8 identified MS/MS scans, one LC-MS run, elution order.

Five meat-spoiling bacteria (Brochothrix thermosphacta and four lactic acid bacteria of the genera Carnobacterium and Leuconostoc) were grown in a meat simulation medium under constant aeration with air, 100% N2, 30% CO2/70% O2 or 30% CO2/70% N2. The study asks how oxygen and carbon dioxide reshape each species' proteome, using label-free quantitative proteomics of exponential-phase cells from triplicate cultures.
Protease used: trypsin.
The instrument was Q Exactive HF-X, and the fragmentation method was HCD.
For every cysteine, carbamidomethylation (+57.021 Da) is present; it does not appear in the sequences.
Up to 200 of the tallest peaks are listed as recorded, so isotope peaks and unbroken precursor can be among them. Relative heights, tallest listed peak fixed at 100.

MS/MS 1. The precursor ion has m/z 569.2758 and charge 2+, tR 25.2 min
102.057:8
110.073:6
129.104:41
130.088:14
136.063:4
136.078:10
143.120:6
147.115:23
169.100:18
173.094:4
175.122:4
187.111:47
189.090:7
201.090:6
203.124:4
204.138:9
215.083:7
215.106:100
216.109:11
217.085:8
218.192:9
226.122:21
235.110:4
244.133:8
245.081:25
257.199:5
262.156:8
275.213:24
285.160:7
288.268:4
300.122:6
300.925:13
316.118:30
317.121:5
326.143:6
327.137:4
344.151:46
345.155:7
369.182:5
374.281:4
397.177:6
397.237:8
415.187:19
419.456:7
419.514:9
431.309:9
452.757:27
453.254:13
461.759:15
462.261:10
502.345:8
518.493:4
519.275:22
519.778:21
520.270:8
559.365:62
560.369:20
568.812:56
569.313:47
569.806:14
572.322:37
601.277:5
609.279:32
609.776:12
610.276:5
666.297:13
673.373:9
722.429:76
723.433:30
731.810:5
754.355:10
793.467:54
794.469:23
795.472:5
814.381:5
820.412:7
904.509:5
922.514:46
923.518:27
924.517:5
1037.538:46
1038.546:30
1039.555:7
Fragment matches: 175.122: y(1)+ | 262.156: y(2)+ | 572.322: y(5)+ | 673.373: y(6)+ | 820.412: y(7)+ | 189.090: b(2)+ | 300.122: b(3)-H2O+ | 102.057: E immonium
ID: TSEM(+15.99)TPNVSR
How sure: fairly confident

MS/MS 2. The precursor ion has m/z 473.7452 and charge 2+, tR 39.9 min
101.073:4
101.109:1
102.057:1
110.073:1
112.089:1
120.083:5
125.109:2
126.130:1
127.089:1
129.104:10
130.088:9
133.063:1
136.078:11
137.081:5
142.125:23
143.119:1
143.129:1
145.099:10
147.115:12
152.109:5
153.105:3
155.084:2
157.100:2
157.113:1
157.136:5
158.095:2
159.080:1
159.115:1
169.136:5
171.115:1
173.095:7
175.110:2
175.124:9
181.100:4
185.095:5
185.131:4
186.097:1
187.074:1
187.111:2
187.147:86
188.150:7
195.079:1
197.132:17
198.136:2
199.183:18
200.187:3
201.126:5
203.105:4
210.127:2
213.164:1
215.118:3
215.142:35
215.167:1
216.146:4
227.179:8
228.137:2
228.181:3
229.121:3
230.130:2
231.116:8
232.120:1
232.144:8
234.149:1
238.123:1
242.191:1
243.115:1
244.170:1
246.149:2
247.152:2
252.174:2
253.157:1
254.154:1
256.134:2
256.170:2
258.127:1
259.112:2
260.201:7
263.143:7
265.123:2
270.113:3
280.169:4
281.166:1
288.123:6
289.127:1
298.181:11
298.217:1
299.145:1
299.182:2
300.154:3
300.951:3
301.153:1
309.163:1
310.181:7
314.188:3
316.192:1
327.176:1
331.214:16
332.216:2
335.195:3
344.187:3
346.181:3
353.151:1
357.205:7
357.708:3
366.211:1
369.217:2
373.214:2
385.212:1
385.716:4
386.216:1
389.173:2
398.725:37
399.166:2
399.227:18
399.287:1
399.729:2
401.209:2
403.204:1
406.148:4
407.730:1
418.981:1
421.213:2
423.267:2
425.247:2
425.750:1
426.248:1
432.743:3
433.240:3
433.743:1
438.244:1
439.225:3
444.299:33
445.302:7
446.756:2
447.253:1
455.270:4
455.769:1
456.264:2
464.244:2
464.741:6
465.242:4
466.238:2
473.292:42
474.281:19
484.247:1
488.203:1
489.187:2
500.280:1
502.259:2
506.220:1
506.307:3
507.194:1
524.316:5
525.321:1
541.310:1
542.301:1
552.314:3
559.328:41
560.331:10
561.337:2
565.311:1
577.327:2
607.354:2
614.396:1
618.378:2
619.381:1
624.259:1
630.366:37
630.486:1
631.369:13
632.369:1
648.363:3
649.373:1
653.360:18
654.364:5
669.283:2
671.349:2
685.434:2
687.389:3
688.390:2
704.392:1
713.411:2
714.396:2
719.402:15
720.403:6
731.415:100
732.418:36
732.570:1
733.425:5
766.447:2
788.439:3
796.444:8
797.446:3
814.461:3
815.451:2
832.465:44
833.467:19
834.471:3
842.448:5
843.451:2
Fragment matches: 147.115: y(1)+ | 260.201: y(2)+ | 423.267: y(3)+ | 524.316: y(4)+ | 671.349: y(5)+ | 129.104: y(1)-H2O+ | 130.088: y(1)-NH3+ | 242.191: y(2)-H2O+ | 506.307: y(4)-H2O+ | 607.354: y(5)-CH4SO+ | 327.176: y(5)-H2O++ | 258.127: b(2)-H2O+ | 259.112: b(2)-NH3+ | 406.148: b(3)-NH3+ | 507.194: b(4)-NH3+ | 669.283: b(5)-H2O+ | 101.073: a(1)+ | 464.741: parent-H2O++ | 101.109: K immonium | 120.083: F immonium | 136.078: Y immonium | 465.242: parent-H2O++ 13C | 525.321: y(4)+ 13C
ID: QFM(+15.99)TYLK
How sure: fairly confident
Likely interfering peptide: ITTADIVGR/2 at m/z 473.28, with 175.124: y(1)+ | 215.142: b(2)+ | 232.144: y(2)+ | 316.192: b(3)+ | 331.214: y(3)+ | 444.299: y(4)+ | 502.259: b(5)+ | 559.328: y(5)+ | 630.366: y(6)+ | 731.415: y(7)+ | 832.465: y(8)+

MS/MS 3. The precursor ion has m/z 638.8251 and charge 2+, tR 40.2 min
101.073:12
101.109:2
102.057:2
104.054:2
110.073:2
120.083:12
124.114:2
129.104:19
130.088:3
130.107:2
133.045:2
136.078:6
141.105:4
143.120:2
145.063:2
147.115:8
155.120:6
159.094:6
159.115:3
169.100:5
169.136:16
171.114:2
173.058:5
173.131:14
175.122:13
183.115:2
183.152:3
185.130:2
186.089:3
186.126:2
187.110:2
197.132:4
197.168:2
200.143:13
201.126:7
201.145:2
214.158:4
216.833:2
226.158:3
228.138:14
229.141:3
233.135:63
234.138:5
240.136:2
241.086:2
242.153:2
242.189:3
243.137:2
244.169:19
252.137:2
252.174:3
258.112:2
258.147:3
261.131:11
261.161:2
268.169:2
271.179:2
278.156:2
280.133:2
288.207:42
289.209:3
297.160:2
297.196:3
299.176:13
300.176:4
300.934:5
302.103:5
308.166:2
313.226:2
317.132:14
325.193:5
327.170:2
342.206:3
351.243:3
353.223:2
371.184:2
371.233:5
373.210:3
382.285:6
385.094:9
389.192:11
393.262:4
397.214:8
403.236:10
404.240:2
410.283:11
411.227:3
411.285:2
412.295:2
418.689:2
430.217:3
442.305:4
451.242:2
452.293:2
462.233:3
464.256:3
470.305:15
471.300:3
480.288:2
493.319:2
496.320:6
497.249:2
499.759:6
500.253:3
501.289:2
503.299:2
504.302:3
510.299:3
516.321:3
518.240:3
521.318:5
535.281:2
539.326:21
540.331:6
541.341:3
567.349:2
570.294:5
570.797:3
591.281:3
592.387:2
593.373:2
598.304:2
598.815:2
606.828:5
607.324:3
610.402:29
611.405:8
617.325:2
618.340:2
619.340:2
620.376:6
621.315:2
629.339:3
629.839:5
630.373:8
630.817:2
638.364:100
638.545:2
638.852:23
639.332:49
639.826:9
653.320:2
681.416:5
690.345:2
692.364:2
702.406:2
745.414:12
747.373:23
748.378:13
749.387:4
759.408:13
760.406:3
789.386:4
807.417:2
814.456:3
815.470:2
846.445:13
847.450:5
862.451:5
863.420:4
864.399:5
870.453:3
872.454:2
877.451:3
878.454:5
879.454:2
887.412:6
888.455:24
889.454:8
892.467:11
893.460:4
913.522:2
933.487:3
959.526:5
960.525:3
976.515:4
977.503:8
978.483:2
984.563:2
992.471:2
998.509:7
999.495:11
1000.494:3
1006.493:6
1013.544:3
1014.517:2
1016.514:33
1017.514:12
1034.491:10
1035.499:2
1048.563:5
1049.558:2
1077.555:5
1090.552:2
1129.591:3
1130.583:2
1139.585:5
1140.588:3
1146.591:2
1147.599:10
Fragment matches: 175.122: y(1)+ | 288.207: y(2)+ | 403.236: y(3)+ | 516.321: y(4)+ | 630.373: y(5)+ | 759.408: y(6)+ | 888.455: y(7)+ | 1016.514: y(8)+ | 1129.591: y(9)+ | 261.131: b(2)+ | 389.192: b(3)+ | 518.240: b(4)+ | 271.179: y(2)-NH3+ | 870.453: y(7)-H2O+ | 998.509: y(8)-H2O+ | 999.495: y(8)-NH3+ | 499.759: y(8)-H2O++ | 500.253: y(8)-NH3++ | 197.132: b(2)-CH4SO+ | 325.193: b(3)-CH4SO+ | 371.184: b(3)-H2O+ | 233.135: a(2)+ | 606.828: parent-CH4SO++ | 342.206: int. LDI | 101.073: Q immonium | 102.057: E immonium | 104.054: M immonium | 234.138: a(2)+ 13C | 289.209: y(2)+ 13C | 404.240: y(3)+ 13C | 607.324: parent-CH4SO++ 13C | 760.406: y(6)+ 13C | 889.454: y(7)+ 13C | 1000.494: y(8)-NH3+ 13C | 1017.514: y(8)+ 13C
ID: M(+15.99)IQEENLDIR
How sure: confident
Likely interfering peptide: MGQLVGVEASER/2 at m/z 638.33, with 317.132: b(3)+ | 430.217: b(4)+ | 591.281: y(5)+ | 747.373: y(7)+ | 846.445: y(8)+ | 959.526: y(9)+

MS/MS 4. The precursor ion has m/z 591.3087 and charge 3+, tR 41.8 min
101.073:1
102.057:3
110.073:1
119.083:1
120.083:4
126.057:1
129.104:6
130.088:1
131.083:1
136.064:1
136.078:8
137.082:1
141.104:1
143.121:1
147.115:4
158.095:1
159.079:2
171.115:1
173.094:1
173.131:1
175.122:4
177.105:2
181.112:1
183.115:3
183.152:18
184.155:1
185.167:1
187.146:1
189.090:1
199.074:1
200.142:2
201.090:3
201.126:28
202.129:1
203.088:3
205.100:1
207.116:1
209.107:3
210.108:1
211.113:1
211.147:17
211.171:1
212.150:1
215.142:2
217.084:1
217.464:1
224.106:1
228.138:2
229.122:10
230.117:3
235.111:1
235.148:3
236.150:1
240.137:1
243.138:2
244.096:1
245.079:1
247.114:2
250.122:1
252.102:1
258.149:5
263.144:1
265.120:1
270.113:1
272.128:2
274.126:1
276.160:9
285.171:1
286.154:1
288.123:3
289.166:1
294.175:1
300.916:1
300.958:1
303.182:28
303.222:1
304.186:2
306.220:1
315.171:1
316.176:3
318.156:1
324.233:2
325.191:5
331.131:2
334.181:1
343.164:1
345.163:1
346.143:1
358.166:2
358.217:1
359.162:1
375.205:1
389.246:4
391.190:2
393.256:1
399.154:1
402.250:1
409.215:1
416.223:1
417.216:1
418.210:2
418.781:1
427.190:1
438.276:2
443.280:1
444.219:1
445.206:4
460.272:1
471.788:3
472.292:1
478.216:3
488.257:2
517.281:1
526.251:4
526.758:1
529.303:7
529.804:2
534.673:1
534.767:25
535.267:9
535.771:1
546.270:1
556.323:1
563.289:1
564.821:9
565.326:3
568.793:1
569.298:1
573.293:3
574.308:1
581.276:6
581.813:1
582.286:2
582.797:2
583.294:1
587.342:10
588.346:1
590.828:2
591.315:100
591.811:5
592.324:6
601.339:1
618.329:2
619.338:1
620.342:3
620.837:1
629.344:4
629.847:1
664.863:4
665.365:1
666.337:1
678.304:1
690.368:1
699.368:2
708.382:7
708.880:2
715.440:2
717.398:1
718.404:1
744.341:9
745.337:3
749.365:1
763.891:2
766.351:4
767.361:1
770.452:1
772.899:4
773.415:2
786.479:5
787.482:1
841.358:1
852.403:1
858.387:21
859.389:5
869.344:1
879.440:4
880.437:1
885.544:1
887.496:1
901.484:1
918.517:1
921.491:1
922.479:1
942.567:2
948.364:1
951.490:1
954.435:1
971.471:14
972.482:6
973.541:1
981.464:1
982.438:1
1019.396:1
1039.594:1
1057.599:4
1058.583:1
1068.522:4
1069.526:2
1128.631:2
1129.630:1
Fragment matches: 175.122: y(1)+ | 587.342: y(5)+ | 294.175: y(5)++ | 715.440: y(6)+ | 786.479: y(7)+ | 885.544: y(8)+ | 443.280: y(8)++ | 942.567: y(9)+ | 471.788: y(9)++ | 229.122: b(2)+ | 358.166: b(3)+ | 763.891: b(15)++ | 158.095: y(1)-NH3+ | 1039.594: y(10)-NH3+ | 620.342: y(12)-NH3++ | 699.368: y(14)-NH3++ | 211.113: b(2)-H2O+ | 427.190: b(4)-H2O+ | 201.126: a(2)+ | 591.315: parent+++ | 102.057: E immonium | 202.129: a(2)+ 13C | 472.292: y(9)++ 13C | 588.346: y(5)+ 13C | 787.482: y(7)+ 13C
ID: DLESAEANGVAKPMLAR
How sure: fairly confident

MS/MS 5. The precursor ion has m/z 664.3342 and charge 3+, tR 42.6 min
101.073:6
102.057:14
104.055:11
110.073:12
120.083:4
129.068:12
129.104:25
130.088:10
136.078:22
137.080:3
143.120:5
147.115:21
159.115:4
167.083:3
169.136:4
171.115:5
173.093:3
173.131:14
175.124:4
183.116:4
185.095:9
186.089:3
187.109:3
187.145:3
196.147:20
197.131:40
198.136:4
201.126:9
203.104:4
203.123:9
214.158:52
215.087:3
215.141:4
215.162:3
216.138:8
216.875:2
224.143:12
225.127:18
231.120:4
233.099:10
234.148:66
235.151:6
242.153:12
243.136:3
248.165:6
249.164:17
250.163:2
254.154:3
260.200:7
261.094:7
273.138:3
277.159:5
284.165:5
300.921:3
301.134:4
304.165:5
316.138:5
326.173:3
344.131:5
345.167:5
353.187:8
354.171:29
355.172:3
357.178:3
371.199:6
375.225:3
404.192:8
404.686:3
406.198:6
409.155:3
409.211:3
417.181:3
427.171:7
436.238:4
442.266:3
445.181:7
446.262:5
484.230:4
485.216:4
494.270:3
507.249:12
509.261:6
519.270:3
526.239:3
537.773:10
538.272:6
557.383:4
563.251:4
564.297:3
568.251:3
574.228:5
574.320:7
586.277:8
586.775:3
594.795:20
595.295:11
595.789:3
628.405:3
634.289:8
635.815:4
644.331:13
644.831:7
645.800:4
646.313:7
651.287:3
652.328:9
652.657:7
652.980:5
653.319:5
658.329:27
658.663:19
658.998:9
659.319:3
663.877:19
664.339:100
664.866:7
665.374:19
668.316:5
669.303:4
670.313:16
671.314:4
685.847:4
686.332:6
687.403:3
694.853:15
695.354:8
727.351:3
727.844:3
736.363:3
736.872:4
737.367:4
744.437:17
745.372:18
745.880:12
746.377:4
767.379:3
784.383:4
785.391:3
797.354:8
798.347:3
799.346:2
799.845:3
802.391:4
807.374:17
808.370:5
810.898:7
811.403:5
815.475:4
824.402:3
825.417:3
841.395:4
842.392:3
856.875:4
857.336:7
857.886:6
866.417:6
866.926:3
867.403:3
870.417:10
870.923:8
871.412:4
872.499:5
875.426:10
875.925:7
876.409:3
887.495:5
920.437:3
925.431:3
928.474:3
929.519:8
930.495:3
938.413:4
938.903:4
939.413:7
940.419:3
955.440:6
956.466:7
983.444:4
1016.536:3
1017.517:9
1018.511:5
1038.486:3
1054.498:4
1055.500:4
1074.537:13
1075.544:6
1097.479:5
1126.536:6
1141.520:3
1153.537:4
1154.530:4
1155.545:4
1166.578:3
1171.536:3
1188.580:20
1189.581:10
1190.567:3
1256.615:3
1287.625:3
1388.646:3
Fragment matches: 147.115: y(1)+ | 234.148: y(2)+ | 406.198: y(4)+ | 507.249: y(5)+ | 670.313: y(6)+ | 807.374: y(7)+ | 404.192: y(7)++ | 1017.517: y(9)+ | 509.261: y(9)++ | 1074.537: y(10)+ | 537.773: y(10)++ | 1188.580: y(11)+ | 594.795: y(11)++ | 644.331: y(12)++ | 694.853: y(13)++ | 745.372: y(14)++ | 810.898: y(15)++ | 875.426: y(16)++ | 242.153: b(2)+ | 371.199: b(3)+ | 129.104: y(1)-H2O+ | 130.088: y(1)-NH3+ | 216.138: y(2)-H2O+ | 586.277: y(11)-NH3++ | 635.815: y(12)-NH3++ | 685.847: y(13)-H2O++ | 736.872: y(14)-NH3++ | 802.391: y(15)-NH3++ | 866.417: y(16)-H2O++ | 224.143: b(2)-H2O+ | 225.127: b(2)-NH3+ | 353.187: b(3)-H2O+ | 354.171: b(3)-NH3+ | 484.230: b(4)-H2O+ | 485.216: b(4)-NH3+ | 686.332: b(6)-H2O+ | 956.466: b(9)-H2O+ | 1054.498: b(10)-NH3+ | 870.417: b(16)-H2O++ | 101.073: a(1)+ | 214.158: a(2)+ | 658.329: parent-H2O+++ | 173.131: int. TV-CO | 183.116: int. TV-H2O | 185.095: int. TT-H2O | 201.126: int. TV | 203.104: int. TT | 215.087: int. MT-H2O | 215.141: int. IE-CO | 233.099: int. MT | 243.136: int. IE | 261.094: int. EM | 273.138: int. HY-CO | 301.134: int. HY | 102.057: E immonium | 104.055: M immonium | 110.073: H immonium | 136.078: Y immonium | 137.080: Y immonium 13C | 215.162: a(2)+ 13C | 235.151: y(2)+ 13C | 355.172: b(3)-NH3+ 13C | 538.272: y(10)++ 13C | 586.775: y(11)-NH3++ 13C | 595.295: y(11)++ 13C | 644.831: y(12)++ 13C | 658.663: parent-H2O+++ 13C | 658.998: parent-H2O+++ 13C2 | 671.314: y(6)+ 13C | 695.354: y(13)++ 13C | 737.367: y(14)-NH3++ 13C | 745.880: y(14)++ 13C | 746.377: y(14)++ 13C2 | 808.370: y(7)+ 13C | 811.403: y(15)++ 13C | 866.926: y(16)-H2O++ 13C | 870.923: b(16)-H2O++ 13C | 875.925: y(16)++ 13C | 1018.511: y(9)+ 13C | 1055.500: b(10)-NH3+ 13C | 1075.544: y(10)+ 13C | 1189.581: y(11)+ 13C
ID: QIEMTTVNGPIHYTGDSK
How sure: confident
Likely interfering peptide: MVNWYASGDER/2 at m/z 664.30, with 231.120: b(2)+ | 304.165: y(2)+ | 345.167: b(3)+ | 563.251: y(5)+ | 634.289: y(6)+ | 797.354: y(7)+ | 1097.479: y(9)+

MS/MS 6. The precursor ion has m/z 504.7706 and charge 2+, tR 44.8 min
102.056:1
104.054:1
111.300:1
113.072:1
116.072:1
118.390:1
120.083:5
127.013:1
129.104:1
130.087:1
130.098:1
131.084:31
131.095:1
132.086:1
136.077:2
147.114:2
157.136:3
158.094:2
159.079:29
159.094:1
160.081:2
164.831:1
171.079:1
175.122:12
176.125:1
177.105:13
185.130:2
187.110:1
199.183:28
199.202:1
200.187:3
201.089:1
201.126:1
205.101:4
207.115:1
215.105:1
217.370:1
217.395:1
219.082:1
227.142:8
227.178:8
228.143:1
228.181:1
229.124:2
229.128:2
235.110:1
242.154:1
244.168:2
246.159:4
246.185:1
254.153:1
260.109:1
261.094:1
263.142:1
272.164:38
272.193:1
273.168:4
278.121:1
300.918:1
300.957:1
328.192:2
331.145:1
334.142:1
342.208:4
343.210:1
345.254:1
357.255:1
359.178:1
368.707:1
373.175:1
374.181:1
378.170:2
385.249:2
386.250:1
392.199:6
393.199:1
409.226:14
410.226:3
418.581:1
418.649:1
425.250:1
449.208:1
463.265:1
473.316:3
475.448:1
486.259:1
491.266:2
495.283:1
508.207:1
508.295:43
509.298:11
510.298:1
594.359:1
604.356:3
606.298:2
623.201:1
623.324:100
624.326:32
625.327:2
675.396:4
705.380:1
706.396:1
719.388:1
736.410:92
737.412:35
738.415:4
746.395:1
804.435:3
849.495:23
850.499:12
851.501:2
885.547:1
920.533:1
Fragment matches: 147.114: y(1)+ | 246.185: y(2)+ | 345.254: y(3)+ | 473.316: y(5)+ | 604.356: y(6)+ | 675.396: y(7)+ | 804.435: y(8)+ | 205.101: b(2)+ | 334.142: b(3)+ | 129.104: y(1)-H2O+ | 130.087: y(1)-NH3+ | 177.105: a(2)+ | 102.056: E immonium | 104.054: M immonium | 120.083: F immonium
ID: GFEAMGAVVK
How sure: fairly confident
Likely interfering peptide: SAIIDVYAR/2 at m/z 504.29, with 159.079: b(2)+ | 175.122: y(1)+ | 246.159: y(2)+ | 272.164: b(3)+ | 385.249: b(4)+ | 409.226: y(3)+ | 508.295: y(4)+ | 623.324: y(5)+ | 736.410: y(6)+ | 849.495: y(7)+ | 920.533: y(8)+

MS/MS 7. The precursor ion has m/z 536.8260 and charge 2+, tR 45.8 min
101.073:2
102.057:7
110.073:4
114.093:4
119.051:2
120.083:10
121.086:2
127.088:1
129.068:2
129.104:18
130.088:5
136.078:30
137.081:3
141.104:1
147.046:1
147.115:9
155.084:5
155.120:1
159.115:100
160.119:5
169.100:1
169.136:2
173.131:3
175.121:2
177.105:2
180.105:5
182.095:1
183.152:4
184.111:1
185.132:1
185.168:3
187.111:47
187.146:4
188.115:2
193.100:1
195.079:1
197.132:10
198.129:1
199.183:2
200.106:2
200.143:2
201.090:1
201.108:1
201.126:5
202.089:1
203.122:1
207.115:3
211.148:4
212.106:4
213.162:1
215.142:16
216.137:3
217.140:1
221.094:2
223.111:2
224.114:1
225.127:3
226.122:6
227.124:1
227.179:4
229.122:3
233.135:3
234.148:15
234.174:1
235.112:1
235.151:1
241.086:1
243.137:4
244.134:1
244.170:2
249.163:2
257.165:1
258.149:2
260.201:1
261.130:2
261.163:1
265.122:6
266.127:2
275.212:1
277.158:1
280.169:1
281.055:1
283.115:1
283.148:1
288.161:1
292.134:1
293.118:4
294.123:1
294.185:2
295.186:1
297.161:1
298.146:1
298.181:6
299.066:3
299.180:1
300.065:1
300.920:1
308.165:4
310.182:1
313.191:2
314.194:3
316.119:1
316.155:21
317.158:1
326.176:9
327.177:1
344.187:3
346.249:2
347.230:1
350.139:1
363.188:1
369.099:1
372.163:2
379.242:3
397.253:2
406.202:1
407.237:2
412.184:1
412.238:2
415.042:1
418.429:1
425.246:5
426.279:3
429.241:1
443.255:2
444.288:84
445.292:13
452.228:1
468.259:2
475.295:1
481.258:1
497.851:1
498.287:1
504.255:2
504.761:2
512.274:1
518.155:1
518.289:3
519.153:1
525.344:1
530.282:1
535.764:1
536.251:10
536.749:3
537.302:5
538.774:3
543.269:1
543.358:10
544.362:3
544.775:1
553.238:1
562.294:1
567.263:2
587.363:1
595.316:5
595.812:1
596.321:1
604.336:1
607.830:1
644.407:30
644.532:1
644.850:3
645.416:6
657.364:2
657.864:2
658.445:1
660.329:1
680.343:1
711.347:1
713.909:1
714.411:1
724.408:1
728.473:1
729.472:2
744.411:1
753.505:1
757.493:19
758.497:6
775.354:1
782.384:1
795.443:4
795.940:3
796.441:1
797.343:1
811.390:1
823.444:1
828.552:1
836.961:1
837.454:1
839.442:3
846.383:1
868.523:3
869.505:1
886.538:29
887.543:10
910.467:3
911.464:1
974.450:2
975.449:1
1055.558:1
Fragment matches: 147.115: y(1)+ | 234.148: y(2)+ | 444.288: y(4)+ | 543.358: y(5)+ | 644.407: y(6)+ | 757.493: y(7)+ | 886.538: y(8)+ | 187.111: b(2)+ | 316.155: b(3)+ | 429.241: b(4)+ | 129.104: y(1)-H2O+ | 130.088: y(1)-NH3+ | 216.137: y(2)-H2O+ | 426.279: y(4)-H2O+ | 525.344: y(5)-H2O+ | 314.194: y(6)-NH3++ | 868.523: y(8)-H2O+ | 869.505: y(8)-NH3+ | 169.100: b(2)-H2O+ | 298.146: b(3)-H2O+ | 512.274: b(5)-H2O+ | 159.115: a(2)+ | 288.161: a(3)+ | 169.136: int. VP-CO | 173.131: int. TV-CO | 183.152: int. PI-CO | 187.146: int. IT-CO | 197.132: int. VP | 201.126: int. TV | 211.148: int. PI | 215.142: int. IT | 225.127: int. EI-H2O | 229.122: int. VE | 243.137: int. EI | 280.169: int. TVP-H2O | 298.181: int. TVP | 326.176: int. EIT-H2O | 344.187: int. EIT | 397.253: int. VPIS | 443.255: int. VEIT | 102.057: E immonium | 160.119: a(2)+ 13C | 188.115: b(2)+ 13C | 217.140: y(2)-H2O+ 13C | 235.151: y(2)+ 13C | 317.158: b(3)+ 13C | 327.177: int. EIT-H2O 13C | 445.292: y(4)+ 13C | 544.362: y(5)+ 13C | 645.416: y(6)+ 13C | 758.497: y(7)+ 13C | 887.543: y(8)+ 13C
ID: SVEITVPISK
How sure: confident

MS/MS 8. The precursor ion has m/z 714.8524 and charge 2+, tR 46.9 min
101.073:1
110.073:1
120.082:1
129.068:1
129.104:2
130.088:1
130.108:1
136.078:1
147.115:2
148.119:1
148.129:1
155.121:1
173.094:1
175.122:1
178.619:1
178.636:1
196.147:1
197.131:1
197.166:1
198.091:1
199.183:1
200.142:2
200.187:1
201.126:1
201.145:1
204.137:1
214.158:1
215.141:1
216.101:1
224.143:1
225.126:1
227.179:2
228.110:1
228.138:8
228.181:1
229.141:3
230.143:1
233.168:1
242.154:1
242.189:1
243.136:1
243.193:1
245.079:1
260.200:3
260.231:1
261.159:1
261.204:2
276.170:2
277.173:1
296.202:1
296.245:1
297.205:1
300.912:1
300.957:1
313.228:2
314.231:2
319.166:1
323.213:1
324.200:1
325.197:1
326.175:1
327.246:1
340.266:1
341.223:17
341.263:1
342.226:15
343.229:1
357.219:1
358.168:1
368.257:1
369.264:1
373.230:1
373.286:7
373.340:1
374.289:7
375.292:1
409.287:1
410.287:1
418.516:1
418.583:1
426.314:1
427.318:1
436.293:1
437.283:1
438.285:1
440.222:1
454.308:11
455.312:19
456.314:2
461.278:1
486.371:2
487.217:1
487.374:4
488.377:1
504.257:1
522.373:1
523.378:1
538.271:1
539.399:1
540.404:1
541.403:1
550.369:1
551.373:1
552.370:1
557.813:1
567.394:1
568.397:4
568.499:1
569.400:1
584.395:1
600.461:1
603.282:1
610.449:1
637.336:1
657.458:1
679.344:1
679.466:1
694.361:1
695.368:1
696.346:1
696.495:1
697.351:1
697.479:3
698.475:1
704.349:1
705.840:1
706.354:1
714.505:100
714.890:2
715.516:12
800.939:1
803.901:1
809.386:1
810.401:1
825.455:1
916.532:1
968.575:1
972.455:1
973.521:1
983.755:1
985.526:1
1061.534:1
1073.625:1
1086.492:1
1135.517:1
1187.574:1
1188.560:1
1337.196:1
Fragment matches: 175.122: y(1)+ | 276.170: y(2)+ | 538.271: y(4)+ | 637.336: y(5)+ | 694.361: y(6)+ | 809.386: y(7)+ | 972.455: y(8)+ | 1086.492: y(9)+ | 242.154: b(2)+ | 224.143: b(2)-H2O+ | 225.126: b(2)-NH3+ | 325.197: b(3)-H2O+ | 326.175: b(3)-NH3+ | 440.222: b(4)-NH3+ | 603.282: b(5)-NH3+ | 1135.517: b(10)-H2O+ | 101.073: a(1)+ | 214.158: a(2)+ | 705.840: parent-H2O++ | 120.082: F immonium | 136.078: Y immonium | 277.173: y(2)+ 13C | 695.368: y(6)+ 13C
ID: QLTNYDGVFDTR
How sure: fairly confident